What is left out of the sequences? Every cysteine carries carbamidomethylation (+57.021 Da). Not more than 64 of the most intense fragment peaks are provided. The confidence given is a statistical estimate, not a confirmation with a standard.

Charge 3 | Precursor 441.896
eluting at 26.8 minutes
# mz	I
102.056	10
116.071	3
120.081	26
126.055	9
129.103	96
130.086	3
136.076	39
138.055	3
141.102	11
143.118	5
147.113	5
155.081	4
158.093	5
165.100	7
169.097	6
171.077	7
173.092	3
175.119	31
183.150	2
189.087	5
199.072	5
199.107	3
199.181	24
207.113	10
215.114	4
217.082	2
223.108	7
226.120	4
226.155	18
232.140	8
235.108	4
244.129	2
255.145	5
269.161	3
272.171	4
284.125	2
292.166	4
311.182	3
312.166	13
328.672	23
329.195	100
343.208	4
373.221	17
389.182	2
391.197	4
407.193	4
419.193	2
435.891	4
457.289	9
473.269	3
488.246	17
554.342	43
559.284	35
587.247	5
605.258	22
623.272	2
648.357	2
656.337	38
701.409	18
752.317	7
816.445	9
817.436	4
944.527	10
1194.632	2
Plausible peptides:
1. ESYKDFPKPGR [99%]
Modified residues: none
Formula: C60H90N16O18
Cleavages seen: 10 of 10
Observed mass: 1322.666 Da
Matched peaks: y(1) 175.119; y(2) 232.140; y(3) 329.195; y(3)²⁺ 165.100; y(4) 457.289; y(5) 554.342; y(6) 701.409; y(7) 816.445; y(8) 944.527; y(10) 1194.632; b(2) 217.082; b(5) 623.272; y(1)-NH3 158.093; y(2)-NH3 215.114; y(3)-H2O 311.182; y(3)-NH3 312.166; y(5)-NH3²⁺ 269.161; b(2)-H2O 199.072; b(5)-H2O 605.258; b(6)-H2O 752.317; a(1) 102.056; a(2) 189.087; prec-H2O³⁺ 435.891; int(PG) 155.081; int(PK) 226.155; int(KD) 244.129; int(YK) 292.166; int(KDF) 391.197; int(YKD) 407.193; F immonium 120.081; Y immonium 136.076
Probably co-isolated: LIPADTPR, charge 2, m/z 441.76; its peaks: y(2) 272.171; y(3) 373.221; y(4) 488.246; y(5) 559.284; y(6) 656.337

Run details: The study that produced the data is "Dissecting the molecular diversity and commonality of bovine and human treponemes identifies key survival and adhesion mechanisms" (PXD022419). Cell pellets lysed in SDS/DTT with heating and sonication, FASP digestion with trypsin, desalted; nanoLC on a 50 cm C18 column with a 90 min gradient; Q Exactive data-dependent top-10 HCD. The sample: organism: Treponema pedis; material: cell pellet. The digesting enzyme was trypsin. Instrument = Q Exactive.